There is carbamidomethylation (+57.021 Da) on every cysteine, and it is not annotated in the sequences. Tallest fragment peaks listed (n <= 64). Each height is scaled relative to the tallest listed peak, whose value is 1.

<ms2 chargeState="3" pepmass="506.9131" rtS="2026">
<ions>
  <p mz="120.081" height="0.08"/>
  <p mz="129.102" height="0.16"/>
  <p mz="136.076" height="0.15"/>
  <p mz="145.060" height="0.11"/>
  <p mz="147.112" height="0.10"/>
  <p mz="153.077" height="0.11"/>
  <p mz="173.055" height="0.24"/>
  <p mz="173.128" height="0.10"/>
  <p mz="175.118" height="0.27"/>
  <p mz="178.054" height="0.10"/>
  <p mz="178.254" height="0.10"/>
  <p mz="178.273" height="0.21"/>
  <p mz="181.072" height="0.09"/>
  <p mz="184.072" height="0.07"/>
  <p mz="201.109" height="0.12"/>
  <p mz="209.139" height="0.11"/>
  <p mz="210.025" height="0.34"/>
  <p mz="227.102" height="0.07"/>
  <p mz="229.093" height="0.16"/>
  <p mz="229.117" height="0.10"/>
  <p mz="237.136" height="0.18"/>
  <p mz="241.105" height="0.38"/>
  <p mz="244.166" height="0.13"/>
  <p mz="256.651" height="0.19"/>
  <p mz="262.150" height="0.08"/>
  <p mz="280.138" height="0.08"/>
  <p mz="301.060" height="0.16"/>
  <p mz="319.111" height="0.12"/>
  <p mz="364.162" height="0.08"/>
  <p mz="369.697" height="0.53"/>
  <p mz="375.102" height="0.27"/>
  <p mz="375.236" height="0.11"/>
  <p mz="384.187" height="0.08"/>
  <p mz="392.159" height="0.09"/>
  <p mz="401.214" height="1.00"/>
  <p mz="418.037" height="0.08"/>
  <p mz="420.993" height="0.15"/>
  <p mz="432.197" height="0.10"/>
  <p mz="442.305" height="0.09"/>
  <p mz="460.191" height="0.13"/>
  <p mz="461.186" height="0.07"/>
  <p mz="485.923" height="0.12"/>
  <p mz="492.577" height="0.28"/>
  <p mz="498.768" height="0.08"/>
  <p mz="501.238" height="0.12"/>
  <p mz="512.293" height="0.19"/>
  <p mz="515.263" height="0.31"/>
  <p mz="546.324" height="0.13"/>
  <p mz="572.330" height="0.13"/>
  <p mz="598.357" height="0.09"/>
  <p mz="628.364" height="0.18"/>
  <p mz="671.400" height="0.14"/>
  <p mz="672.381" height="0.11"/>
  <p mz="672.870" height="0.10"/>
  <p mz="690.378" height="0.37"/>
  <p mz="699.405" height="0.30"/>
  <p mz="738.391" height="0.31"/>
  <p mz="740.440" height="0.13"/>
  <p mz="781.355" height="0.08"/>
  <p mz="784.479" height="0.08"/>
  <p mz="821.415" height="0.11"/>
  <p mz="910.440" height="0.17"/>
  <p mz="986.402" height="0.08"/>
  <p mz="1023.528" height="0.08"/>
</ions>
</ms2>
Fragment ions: {"a1": 153.08, "y1": 175.12, "b1": 181.07, "y4^2": 256.65, "y2": 262.15, "b2": 280.14, "internal-PEH": 364.16, "y6^2": 369.70, "y3": 375.24, "precursor-17^3": 501.24, "y4": 512.29, "y6": 738.39, "b7": 781.36, "y8": 910.44, "y9": 1023.53}
Best hit: (carb)-HVESIGDPEHISR (0.80) or something else (0.20)
Measured neutral mass: 1517.717 Da

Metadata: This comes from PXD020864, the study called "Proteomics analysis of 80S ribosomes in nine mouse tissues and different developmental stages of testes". Sample from Mus musculus. Sample conditions: material: kidney; time: adult; extract: 80S ribosome (monosome) proteins. Peptides were generated by digestion with trypsin. Peptides were fragmented with HCD and the spectra were recorded on Orbitrap Fusion Lumos.